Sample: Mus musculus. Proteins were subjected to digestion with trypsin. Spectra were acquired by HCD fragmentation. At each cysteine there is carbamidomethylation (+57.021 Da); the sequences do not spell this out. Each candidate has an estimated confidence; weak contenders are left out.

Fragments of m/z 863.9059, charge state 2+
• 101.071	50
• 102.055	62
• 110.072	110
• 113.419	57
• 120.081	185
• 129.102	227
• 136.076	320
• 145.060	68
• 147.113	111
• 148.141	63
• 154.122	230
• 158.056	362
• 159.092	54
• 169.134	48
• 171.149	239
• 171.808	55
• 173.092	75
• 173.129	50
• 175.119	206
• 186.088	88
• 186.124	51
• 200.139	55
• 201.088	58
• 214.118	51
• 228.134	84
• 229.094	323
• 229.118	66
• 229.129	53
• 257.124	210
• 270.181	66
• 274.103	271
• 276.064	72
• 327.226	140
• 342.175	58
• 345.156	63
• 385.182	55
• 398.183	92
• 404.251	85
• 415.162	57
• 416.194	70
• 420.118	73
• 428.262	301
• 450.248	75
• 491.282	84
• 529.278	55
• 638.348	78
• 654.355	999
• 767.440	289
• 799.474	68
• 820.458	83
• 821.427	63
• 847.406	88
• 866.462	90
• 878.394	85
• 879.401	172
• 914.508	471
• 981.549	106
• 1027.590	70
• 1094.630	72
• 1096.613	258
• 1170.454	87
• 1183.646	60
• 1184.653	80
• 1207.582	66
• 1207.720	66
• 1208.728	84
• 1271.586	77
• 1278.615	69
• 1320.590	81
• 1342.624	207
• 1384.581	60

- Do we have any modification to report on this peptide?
  Yes. To report: carbamylation on the N-terminus and oxidation on M7.

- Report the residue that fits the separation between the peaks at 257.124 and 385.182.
  The spacing of 128.058 matches glutamine (Q), whose residue mass is 128.059.

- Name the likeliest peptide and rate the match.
  (+43.01)-NVQAEEM(+15.99)VEFSSGLK
Match confidence: 90%
Close rivals: -

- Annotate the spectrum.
  101.07 -> Imm-Q; 102.06 -> Imm-E; 120.08 -> Imm-F; 129.10 -> y1-H2O+; 147.11 -> y1+; 158.06 -> b1+; 229.13 -> a2+; 257.12 -> b2+; 385.18 -> b3+; 404.25 -> y4+; 491.28 -> y5+; 638.35 -> y6+; 866.46 -> y8+; 1207.58 -> y11-CH4SO+; 1271.59 -> y11+; 1278.62 -> y12-CH4SO+; 1342.62 -> y12+

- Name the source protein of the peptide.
  ATP synthase F(1) complex subunit alpha, mitochondrial (Atp5f1a, Q03265), residues 89 to 103.